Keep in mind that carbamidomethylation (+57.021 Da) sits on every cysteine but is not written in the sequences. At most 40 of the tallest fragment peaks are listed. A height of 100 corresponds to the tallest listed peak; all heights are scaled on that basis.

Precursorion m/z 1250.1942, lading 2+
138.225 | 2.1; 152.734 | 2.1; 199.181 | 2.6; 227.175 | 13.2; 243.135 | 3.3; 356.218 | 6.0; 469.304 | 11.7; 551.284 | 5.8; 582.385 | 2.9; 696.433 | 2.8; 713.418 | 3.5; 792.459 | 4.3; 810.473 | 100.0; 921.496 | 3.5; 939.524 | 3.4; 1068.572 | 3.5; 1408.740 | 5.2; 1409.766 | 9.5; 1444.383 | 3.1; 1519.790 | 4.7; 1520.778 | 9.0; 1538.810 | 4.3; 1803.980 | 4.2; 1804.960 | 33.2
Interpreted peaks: 713.42 [y6] | 810.47 [y7 +P] | 939.52 [y8 +E] | 1408.74 [y13] | 1803.98 [y17] | 227.18 [b2 +LL] | 469.30 [b4 +LE] | 582.39 [b5 +L] | 696.43 [b6 +N] | 792.46 [y7-H2O] | 921.50 [y8-H2O] | 1519.79 [y14-NH3] | 199.18 [a2] | 243.14 [internal LE] | 356.22 [internal LLE] | 551.28 [internal PPDQI]
Top hit: LLLELNPAVQGNAVQEPPDQILK
ID confidence: 90%
PTMs: none | Chemical formula: C112H187N29O35 | Precursor mass error: -0.2 ppm | Explained intensity: 73% | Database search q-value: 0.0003 | Source protein: NEDD8-activating enzyme E1 regulatory subunit (LOC113495846, A0A7E5VQM0) | Protein positions: 97-119 | Organism: Trichoplusia ni | Precursor neutral mass: 2498.374 Da | Order taken from the database: L3-E4, P7-Q10, G11-Q15, P18-K23

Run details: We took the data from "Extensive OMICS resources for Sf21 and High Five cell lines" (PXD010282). Species in the dataset: Spodoptera frugiperda and Trichoplusia ni. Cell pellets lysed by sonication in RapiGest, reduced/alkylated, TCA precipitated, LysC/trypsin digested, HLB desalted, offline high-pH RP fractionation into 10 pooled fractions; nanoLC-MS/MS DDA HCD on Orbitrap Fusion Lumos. Sample details: strain: High Five; material: cells; extract: tryptic peptides, high pH reversed-phase prefractionated; method: MaxQuant Andromeda peak list, HCD FTMS. The protease used was trypsin. The software merged each recognised isotope cluster into one peak at charge 1.